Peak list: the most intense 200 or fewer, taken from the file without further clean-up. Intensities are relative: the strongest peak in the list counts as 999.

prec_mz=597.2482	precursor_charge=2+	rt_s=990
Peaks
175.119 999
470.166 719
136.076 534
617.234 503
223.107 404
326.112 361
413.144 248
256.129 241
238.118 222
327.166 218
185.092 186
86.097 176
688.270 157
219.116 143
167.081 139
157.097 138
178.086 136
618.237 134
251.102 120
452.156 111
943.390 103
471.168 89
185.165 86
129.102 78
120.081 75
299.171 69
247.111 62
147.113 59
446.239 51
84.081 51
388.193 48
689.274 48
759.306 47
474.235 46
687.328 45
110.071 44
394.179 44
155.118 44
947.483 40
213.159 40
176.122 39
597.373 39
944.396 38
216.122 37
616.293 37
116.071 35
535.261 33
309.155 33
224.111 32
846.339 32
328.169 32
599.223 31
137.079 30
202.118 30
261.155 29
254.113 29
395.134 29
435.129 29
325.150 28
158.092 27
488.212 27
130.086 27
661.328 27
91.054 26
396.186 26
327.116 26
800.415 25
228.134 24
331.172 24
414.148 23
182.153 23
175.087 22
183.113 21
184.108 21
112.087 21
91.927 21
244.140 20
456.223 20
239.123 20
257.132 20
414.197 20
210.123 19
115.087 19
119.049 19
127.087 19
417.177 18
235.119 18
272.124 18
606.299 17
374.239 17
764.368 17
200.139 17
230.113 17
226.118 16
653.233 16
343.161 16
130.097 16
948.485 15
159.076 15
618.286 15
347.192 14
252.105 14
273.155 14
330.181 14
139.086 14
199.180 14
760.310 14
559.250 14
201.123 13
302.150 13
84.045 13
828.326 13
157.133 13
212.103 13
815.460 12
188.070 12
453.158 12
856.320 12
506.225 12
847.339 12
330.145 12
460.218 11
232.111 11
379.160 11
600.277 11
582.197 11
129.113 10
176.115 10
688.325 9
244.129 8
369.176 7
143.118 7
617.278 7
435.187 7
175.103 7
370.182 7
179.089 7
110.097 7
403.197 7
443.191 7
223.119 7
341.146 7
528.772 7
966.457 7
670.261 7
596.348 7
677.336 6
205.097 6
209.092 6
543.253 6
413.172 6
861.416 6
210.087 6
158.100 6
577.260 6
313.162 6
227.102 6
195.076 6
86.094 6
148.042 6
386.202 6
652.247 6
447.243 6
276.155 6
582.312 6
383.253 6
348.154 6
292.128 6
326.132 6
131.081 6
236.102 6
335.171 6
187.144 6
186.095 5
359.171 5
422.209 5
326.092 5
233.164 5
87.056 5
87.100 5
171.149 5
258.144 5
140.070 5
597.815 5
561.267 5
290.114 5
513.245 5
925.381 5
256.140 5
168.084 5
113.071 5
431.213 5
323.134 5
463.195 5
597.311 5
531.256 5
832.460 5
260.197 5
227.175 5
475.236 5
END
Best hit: YSPSAAFGSC(+47.98)R (highly likely)
Modifications: trioxidation on C10; Formula: C49H72N14O19S; Precursor mass error: -0.0 ppm; Backbone bonds with an ion: 9 of 10; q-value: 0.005; Protein: Pyrophosphate--fructose 6-phosphate 1-phosphotransferase (pfp, F4LVA1); Position in protein: 66-76; Protein's organism: Tepidanaerobacter acetatoxydans; Observed mass: 1192.482 Da
Fragment ions:
mz,ion
112.09,immonium R-NH3
120.08,immonium F
129.11,immonium R
131.08,int SA-CO
136.08,immonium Y
137.08,immonium Y iso1
157.10,int SP-CO
158.09,y1-NH3
158.10,int SP-CO iso1
159.08,int SA
167.08,int SP-H2O
168.08,int SP-H2O iso1
175.12,y1
176.12,y1 iso1
185.09,int SP
186.10,int SP iso1
205.10,int FG
212.10,int SAA-H2O
223.11,a2
224.11,a2 iso1
230.11,int SAA
238.12,int PSA-H2O
239.12,int PSA-H2O iso1
251.10,b2
252.11,b2 iso1
254.11,int SPS-H2O
256.13,int PSA
257.13,int PSA iso1
272.12,int SPS
292.13,int FGS
326.11,y2
327.12,y2 iso1
327.17,int PSAA
328.17,int PSAA iso1
330.15,b3-H2O
343.16,int SPSA
348.15,b3
395.13,y3-H2O
413.14,y3
414.15,y3 iso1
417.18,b4-H2O
435.19,b4
452.16,y4-H2O
453.16,y4-H2O iso1
463.20,y9-H2O^2
470.17,y4
471.17,y4 iso1
474.24,int PSAAF
475.24,int PSAAF iso1
488.21,b5-H2O
506.23,b5
531.26,int PSAAFG
559.25,b6-H2O
577.26,b6
599.22,y5-H2O
617.23,y5
618.24,y5 iso1
670.26,y6-H2O
688.27,y6
689.27,y6 iso1
759.31,y7
760.31,y7 iso1
828.33,y8-H2O
846.34,y8
847.34,y8 iso1
925.38,y9-H2O
943.39,y9
944.40,y9 iso1

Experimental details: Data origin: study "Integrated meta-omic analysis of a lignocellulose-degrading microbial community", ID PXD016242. A cellulose-degrading, methane-producing microbial consortium (SEM1b) enriched from a biogas reactor was grown on spruce cellulose and sampled over its life cycle at eight time points in triplicate flasks. Metaproteomics, with metatranscriptomics and metabolomics, was used to estimate absolute protein and RNA levels and protein-to-RNA ratios per population over time. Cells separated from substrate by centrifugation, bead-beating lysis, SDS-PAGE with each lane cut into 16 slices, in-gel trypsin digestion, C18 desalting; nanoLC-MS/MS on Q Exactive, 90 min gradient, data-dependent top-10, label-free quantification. The protein sample was treated with trypsin for digestion. The measurements used Q Exactive as the mass spectrometer and HCD for fragmentation.